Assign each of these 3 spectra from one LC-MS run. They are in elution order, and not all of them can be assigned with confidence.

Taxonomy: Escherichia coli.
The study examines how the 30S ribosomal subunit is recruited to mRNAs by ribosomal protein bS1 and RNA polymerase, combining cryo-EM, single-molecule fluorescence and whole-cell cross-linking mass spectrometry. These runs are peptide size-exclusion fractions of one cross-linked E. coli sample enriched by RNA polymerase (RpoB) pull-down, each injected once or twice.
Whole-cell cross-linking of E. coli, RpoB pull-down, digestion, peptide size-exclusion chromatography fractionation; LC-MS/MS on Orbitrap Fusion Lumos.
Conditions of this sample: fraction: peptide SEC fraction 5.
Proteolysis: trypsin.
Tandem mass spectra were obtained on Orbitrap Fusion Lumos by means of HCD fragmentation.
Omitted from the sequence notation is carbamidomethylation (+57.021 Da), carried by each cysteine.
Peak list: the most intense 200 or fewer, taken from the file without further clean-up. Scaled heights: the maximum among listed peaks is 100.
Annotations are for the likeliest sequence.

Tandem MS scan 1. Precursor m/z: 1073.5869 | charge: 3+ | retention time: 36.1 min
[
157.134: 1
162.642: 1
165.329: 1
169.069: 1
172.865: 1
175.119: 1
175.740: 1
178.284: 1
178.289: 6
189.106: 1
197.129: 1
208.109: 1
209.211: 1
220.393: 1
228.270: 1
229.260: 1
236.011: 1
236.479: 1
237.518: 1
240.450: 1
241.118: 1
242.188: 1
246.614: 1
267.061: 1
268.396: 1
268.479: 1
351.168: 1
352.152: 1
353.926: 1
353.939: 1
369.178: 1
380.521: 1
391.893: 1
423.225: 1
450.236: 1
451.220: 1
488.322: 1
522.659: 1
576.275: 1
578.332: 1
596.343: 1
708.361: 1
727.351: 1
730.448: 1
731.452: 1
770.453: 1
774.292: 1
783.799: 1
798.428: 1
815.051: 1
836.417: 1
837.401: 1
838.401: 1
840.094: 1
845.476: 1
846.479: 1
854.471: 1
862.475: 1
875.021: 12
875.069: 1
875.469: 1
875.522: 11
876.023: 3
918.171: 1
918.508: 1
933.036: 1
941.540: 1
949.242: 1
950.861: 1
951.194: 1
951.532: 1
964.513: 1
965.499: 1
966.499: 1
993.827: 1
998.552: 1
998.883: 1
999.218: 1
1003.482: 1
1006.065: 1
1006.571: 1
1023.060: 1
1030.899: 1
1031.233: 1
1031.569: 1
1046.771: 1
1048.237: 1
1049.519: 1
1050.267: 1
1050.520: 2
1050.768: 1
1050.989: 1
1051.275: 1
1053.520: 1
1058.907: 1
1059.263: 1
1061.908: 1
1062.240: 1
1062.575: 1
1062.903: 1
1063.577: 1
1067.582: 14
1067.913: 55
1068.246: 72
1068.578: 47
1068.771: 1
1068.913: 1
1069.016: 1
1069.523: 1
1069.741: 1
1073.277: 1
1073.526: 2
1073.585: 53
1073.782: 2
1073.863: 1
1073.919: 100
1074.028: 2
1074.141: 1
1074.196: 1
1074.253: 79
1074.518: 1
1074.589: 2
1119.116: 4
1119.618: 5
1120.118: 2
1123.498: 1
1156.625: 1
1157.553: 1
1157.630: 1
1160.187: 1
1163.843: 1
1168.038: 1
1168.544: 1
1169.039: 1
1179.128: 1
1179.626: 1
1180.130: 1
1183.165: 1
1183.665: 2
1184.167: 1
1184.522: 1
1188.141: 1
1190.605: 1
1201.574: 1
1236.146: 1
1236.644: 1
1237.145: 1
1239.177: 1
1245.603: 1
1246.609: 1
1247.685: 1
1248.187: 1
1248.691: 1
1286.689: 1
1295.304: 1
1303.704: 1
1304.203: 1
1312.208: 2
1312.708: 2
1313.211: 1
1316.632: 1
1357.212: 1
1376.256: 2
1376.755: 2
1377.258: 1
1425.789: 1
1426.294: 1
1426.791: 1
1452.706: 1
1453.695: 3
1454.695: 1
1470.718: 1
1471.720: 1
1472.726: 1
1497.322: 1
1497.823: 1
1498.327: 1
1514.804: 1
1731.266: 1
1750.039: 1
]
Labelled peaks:
precursor³⁺ isotope: 1073.919
precursor-NH3³⁺ isotope: 1068.246
precursor-NH3³⁺: 1067.913
precursor³⁺: 1073.585
precursor-NH3³⁺ 2nd isotope: 1068.578
precursor-H2O³⁺: 1067.582
y15²⁺: 875.021
y15²⁺ isotope: 875.522
y19²⁺ isotope: 1119.618
y19²⁺: 1119.116
y15²⁺ 2nd isotope: 876.023
b12-NH3: 1453.695
y22²⁺ isotope: 1312.708
y19²⁺ 2nd isotope: 1120.118
y20²⁺ isotope: 1183.665
y23²⁺ isotope: 1376.755
y23²⁺: 1376.256
y22²⁺: 1312.208
y7: 845.476
y22²⁺ 2nd isotope: 1313.211
b12-NH3 isotope: 1454.695
b12: 1470.718
y20²⁺: 1183.165
y21²⁺ 2nd isotope: 1248.691
precursor-NH3³⁺ 3rd isotope: 1068.913
y21²⁺: 1247.685
b8-NH3: 965.499
b3-NH3: 352.152
y25³⁺ 2nd isotope: 999.218
b12-H2O: 1452.706
y21²⁺ isotope: 1248.187
y23²⁺ 2nd isotope: 1377.258
y25³⁺ isotope: 998.883
y6: 730.448
y10: 1156.625
b20-NH3²⁺: 1179.128
b21-NH3²⁺: 1236.644
b21-NH3²⁺ isotope: 1237.145
b7-NH3: 837.401
b12 isotope: 1471.720
y1: 175.119
y24³⁺ isotope: 951.194
b4-NH3: 451.220
y17²⁺: 1006.065
y22-NH3²⁺: 1303.704
y25²⁺ 2nd isotope: 1498.327
b20-NH3²⁺ isotope: 1179.626
y20²⁺ 2nd isotope: 1184.167
b8-H2O: 964.513
b8-NH3 isotope: 966.499
y21-NH3²⁺: 1239.177
y26³⁺ isotope: 1031.233
y25²⁺ isotope: 1497.823
y6 isotope: 731.452
y17²⁺ isotope: 1006.571
PV internal: 197.129
y25²⁺: 1497.322
b7-H2O: 836.417
b4-H2O: 450.236
b6-NH3: 708.361
b20-NH3²⁺ 2nd isotope: 1180.130
y25³⁺: 998.552
y24³⁺: 950.861
b3: 369.178
b10-H2O: 1190.605
b5-H2O: 578.332
b23-H2O²⁺: 1357.212
y10 isotope: 1157.630
b5: 596.343
b2-H2O: 208.109
y4: 488.322
b12 2nd isotope: 1472.726
y26³⁺ 2nd isotope: 1031.569
y7 isotope: 846.479
b17-H2O²⁺: 1023.060
y26³⁺: 1030.899
b21-H2O²⁺: 1236.146
b7-NH3 isotope: 838.401
b3-H2O: 351.168
y24³⁺ 2nd isotope: 951.532
y22-NH3²⁺ isotope: 1304.203
b12-NH3²⁺: 727.351
PE(me) internal: 241.118
Peptide candidates:
  QPE(me)VKEEKPEFDPILLRPVDDLELTVR [low]

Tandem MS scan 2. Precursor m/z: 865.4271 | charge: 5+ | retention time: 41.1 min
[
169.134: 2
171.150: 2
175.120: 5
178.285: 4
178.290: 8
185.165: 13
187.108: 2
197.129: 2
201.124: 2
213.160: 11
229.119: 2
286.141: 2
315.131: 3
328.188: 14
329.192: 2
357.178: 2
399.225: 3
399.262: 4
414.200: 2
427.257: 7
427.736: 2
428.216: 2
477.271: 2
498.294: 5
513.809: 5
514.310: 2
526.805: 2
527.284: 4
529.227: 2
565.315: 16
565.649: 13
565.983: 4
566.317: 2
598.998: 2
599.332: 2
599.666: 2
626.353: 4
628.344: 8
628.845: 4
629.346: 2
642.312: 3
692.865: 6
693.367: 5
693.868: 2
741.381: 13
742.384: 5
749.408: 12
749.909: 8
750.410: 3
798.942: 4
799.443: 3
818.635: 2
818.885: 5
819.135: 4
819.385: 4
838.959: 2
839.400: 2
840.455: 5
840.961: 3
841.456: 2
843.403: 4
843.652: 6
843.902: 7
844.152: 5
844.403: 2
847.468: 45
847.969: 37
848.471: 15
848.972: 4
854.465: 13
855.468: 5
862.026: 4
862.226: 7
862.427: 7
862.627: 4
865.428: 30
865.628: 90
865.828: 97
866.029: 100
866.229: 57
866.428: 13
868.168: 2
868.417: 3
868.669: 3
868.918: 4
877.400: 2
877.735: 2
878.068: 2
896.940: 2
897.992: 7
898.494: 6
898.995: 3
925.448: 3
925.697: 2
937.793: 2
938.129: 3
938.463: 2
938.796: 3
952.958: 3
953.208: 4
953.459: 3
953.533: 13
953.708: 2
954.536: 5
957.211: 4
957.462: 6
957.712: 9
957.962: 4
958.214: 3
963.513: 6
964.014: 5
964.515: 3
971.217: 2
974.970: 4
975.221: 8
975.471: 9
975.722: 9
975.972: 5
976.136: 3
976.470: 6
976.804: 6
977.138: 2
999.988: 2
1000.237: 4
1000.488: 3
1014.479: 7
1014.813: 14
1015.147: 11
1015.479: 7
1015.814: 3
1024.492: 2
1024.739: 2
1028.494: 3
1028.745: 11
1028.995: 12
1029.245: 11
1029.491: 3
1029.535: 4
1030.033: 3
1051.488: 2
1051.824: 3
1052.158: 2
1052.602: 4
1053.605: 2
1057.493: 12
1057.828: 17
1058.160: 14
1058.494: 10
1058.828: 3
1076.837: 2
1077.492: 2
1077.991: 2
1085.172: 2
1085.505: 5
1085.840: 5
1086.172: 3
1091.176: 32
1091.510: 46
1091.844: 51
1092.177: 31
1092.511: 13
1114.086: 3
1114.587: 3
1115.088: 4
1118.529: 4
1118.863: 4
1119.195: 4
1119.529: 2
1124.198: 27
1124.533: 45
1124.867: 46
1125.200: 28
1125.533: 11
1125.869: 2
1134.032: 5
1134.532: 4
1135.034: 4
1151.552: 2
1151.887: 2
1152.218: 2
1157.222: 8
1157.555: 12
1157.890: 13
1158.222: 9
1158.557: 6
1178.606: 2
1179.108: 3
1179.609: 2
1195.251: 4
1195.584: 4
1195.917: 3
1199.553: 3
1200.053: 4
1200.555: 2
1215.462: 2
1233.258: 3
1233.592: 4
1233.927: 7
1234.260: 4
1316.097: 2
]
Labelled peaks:
precursor⁵⁺ 3rd isotope: 866.029
precursor⁵⁺ 2nd isotope: 865.828
precursor⁵⁺ isotope: 865.628
y29³⁺ 2nd isotope: 1091.844
y30³⁺ 2nd isotope: 1124.867
y29³⁺ isotope: 1091.510
y30³⁺ isotope: 1124.533
y15²⁺: 847.468
y15²⁺ isotope: 847.969
y29³⁺: 1091.176
y29³⁺ 3rd isotope: 1092.177
precursor⁵⁺: 865.428
y30³⁺ 3rd isotope: 1125.200
y30³⁺: 1124.198
y28³⁺ isotope: 1057.828
y15³⁺: 565.315
y15²⁺ 2nd isotope: 848.471
b3: 328.188
y28³⁺ 2nd isotope: 1058.160
y27³⁺ isotope: 1014.813
a2: 185.165
y31³⁺ 2nd isotope: 1157.890
b7: 741.381
b8: 854.465
y15³⁺ isotope: 565.649
b9: 953.533
y31³⁺ isotope: 1157.555
y28³⁺: 1057.493
y13²⁺: 749.408
y27³⁺ 2nd isotope: 1015.147
b2: 213.160
y28³⁺ 3rd isotope: 1058.494
y31³⁺ 3rd isotope: 1158.222
y13²⁺ isotope: 749.909
y31³⁺: 1157.222
y11²⁺: 628.344
b4: 427.257
y27³⁺ 3rd isotope: 1015.479
y33³⁺ 2nd isotope: 1233.927
y27³⁺: 1014.479
precursor-NH3⁵⁺ isotope: 862.226
y16²⁺: 897.992
precursor-NH3⁵⁺ 2nd isotope: 862.427
y12²⁺: 692.865
y17²⁺: 963.513
y26³⁺ 2nd isotope: 976.804
y16²⁺ isotope: 898.494
y26³⁺ isotope: 976.470
b5: 498.294
y12²⁺ isotope: 693.367
y17²⁺ isotope: 964.014
b8 isotope: 855.468
b21²⁺: 1134.032
b9 isotope: 954.536
y1: 175.120
y8²⁺: 513.809
b7 isotope: 742.384
b10: 1052.602
a4: 399.262
precursor-NH3⁵⁺ 3rd isotope: 862.627
y15²⁺ 3rd isotope: 848.972
y15³⁺ 2nd isotope: 565.983
b6: 626.353
y33³⁺ 3rd isotope: 1234.260
precursor-NH3⁵⁺: 862.026
y14²⁺: 798.942
y33³⁺ isotope: 1233.592
y11²⁺ isotope: 628.845
b22²⁺ isotope: 1200.053
b21²⁺ 2nd isotope: 1135.034
y20²⁺ 2nd isotope: 1115.088
b21²⁺ isotope: 1134.532
y17²⁺ 2nd isotope: 964.515
y25³⁺ isotope: 938.129
y20²⁺ isotope: 1114.587
AQD internal: 315.131
b22²⁺: 1199.553
y13²⁺ 2nd isotope: 750.410
y21²⁺ isotope: 1179.108
y14²⁺ isotope: 799.443
y33³⁺: 1233.258
VIEG internal: 399.225
y26³⁺: 976.136
y16²⁺ 2nd isotope: 898.995
y25³⁺ 3rd isotope: 938.796
y20²⁺: 1114.086
PV-CO internal: 169.134
y16³⁺: 598.998
y8²⁺ isotope: 514.310
b3 isotope: 329.192
QDL internal: 357.178
b22²⁺ 2nd isotope: 1200.555
y25³⁺ 2nd isotope: 938.463
AQDL internal: 428.216
y25³⁺: 937.793
b20²⁺ isotope: 1077.991
y21²⁺: 1178.606
y21²⁺ 2nd isotope: 1179.609
y16³⁺ isotope: 599.332
y15³⁺ 3rd isotope: 566.317
DVAQ internal: 414.200
y26³⁺ 3rd isotope: 977.138
DVA internal: 286.141
y16³⁺ 2nd isotope: 599.666
b10 isotope: 1053.605
y11²⁺ 2nd isotope: 629.346
VT internal: 201.124
PV internal: 197.129
y15-NH3²⁺: 838.959
y12²⁺ 2nd isotope: 693.868
b20²⁺: 1077.492
DL internal: 229.119
Peptide candidates:
  LVDVAQDLVVTEDDCGTHEGIMMTPVIEGGDVKE(me)PLRDR [low]
  LVDVAQDLVVTEDDCGTHEGIMMTPVIEGGDVKEPLR(me)DR [very low]
  LVDVAQDLVVTEDDCGTHEGIMMTPVIEGGDVKEPLRD(me)R [very low]
  LVDVAQDLVVTEDDCGTHEGIMMTPVIEGGDVK(me)EPLRDR [very low]
The doubt is over which residue is modified.

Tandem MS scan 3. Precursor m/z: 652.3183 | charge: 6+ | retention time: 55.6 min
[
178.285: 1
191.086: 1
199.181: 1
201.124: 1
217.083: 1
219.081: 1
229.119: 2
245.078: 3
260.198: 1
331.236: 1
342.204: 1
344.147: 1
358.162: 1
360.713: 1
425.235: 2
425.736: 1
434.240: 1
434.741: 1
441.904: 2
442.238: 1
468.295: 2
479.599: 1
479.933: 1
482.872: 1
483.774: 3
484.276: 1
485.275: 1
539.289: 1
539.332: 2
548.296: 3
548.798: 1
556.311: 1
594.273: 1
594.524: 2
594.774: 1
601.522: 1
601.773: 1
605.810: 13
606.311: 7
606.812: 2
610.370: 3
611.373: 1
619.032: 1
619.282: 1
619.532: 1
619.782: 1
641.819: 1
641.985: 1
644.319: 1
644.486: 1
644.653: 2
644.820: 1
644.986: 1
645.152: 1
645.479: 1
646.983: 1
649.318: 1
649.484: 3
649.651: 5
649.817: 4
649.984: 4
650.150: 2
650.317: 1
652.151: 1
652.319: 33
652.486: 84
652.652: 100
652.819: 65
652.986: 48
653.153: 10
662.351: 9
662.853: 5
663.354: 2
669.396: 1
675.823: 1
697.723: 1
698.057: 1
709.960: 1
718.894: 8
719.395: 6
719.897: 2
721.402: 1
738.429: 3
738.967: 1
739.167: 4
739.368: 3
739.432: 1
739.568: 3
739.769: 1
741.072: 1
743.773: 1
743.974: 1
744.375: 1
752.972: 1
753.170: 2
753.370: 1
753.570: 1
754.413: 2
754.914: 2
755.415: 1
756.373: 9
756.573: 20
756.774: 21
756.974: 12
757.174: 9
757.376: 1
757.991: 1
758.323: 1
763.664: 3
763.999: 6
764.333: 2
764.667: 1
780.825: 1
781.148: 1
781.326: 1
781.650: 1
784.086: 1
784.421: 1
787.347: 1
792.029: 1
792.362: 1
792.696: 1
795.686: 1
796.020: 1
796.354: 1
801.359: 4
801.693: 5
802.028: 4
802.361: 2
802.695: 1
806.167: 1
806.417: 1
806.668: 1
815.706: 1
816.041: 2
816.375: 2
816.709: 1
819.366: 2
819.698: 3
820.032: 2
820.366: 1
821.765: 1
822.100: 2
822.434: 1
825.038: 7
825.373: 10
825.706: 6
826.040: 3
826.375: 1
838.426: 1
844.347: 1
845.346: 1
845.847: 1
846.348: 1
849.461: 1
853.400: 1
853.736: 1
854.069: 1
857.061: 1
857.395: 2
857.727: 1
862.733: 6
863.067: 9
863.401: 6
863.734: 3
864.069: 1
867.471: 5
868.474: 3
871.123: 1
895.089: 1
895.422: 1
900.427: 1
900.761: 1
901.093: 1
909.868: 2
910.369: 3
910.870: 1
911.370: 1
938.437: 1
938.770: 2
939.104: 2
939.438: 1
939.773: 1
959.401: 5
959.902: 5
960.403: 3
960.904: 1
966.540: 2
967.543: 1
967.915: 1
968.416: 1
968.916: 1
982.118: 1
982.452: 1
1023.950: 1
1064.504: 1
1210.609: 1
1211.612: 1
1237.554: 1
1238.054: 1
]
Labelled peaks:
precursor⁶⁺ 2nd isotope: 652.652
precursor⁶⁺ isotope: 652.486
precursor⁶⁺ 3rd isotope: 652.819
precursor⁶⁺: 652.319
y11²⁺: 605.810
b21³⁺ isotope: 825.373
y12²⁺: 662.351
b22³⁺ isotope: 863.067
y13²⁺: 718.894
y11²⁺ isotope: 606.311
b21³⁺: 825.038
b21³⁺ 2nd isotope: 825.706
b22³⁺ 2nd isotope: 863.401
b22³⁺: 862.733
y13²⁺ isotope: 719.395
b19³⁺ isotope: 763.999
b20³⁺ isotope: 801.693
b16²⁺: 959.401
b16²⁺ isotope: 959.902
y12²⁺ isotope: 662.853
y8: 867.471
precursor-NH3⁶⁺ isotope: 649.651
precursor-NH3⁶⁺ 2nd isotope: 649.817
b20³⁺ 2nd isotope: 802.028
precursor-NH3⁶⁺ 3rd isotope: 649.984
b20³⁺: 801.359
b19³⁺: 763.664
b21³⁺ 3rd isotope: 826.040
y6: 610.370
b22³⁺ 3rd isotope: 863.734
b16²⁺ 2nd isotope: 960.403
precursor-NH3⁶⁺: 649.484
y7: 738.429
b15²⁺ isotope: 910.369
DE internal: 245.078
y9²⁺: 483.774
y8 isotope: 868.474
y10²⁺: 548.296
y14²⁺: 754.413
y11²⁺ 2nd isotope: 606.812
b19³⁺ 2nd isotope: 764.333
y13²⁺ 2nd isotope: 719.897
b15²⁺: 909.868
b24³⁺: 938.770
b24³⁺ isotope: 939.104
y5: 539.332
y12³⁺: 441.904
y12²⁺ 2nd isotope: 663.354
EV internal: 229.119
y22³⁺ isotope: 822.100
y14²⁺ isotope: 754.914
b20³⁺ 3rd isotope: 802.361
y9: 966.540
y4: 468.295
y8-H2O²⁺: 425.235
b24³⁺ 2nd isotope: 939.438
y3: 331.236
y8²⁺: 434.240
b15²⁺ 2nd isotope: 910.870
y19³⁺ isotope: 698.057
b19³⁺ 3rd isotope: 764.667
y22³⁺: 821.765
y9²⁺ isotope: 484.276
y10²⁺ isotope: 548.798
b14²⁺ isotope: 845.847
b14²⁺: 845.346
y10-H2O²⁺: 539.289
y19³⁺: 697.723
precursor-H2O⁶⁺: 649.318
b24³⁺ 3rd isotope: 939.773
y22³⁺ 2nd isotope: 822.434
y11: 1210.609
b16²⁺ 3rd isotope: 960.904
y12³⁺ isotope: 442.238
EEV internal: 358.162
b13²⁺: 780.825
y7-NH3: 721.402
LLD internal: 342.204
y6 isotope: 611.373
b23³⁺ isotope: 900.761
y13³⁺: 479.599
y14²⁺ 2nd isotope: 755.415
KENL internal: 485.275
y13³⁺ isotope: 479.933
b2: 219.081
EV-CO internal: 201.124
y8²⁺ isotope: 434.741
b12³⁺: 482.872
y9 isotope: 967.543
y2: 260.198
y11 isotope: 1211.612
DEV internal: 344.147
y8-H2O: 849.461
a2: 191.086
b13²⁺ isotope: 781.326
b23³⁺: 900.427
y8-H2O²⁺ isotope: 425.736
b23³⁺ 2nd isotope: 901.093
DE-CO internal: 217.083
b14²⁺ 2nd isotope: 846.348
b15²⁺ 3rd isotope: 911.370
Peptide candidates:
  MSM(ox)GHEVVGHW(diox)FNEEVKENLALLDEVEQAAHALK [medium]
  M(ox)SMGHEVVGHW(diox)FNEEVKENLALLDEVEQAAHALK [very low]
The doubt is over which residue is modified.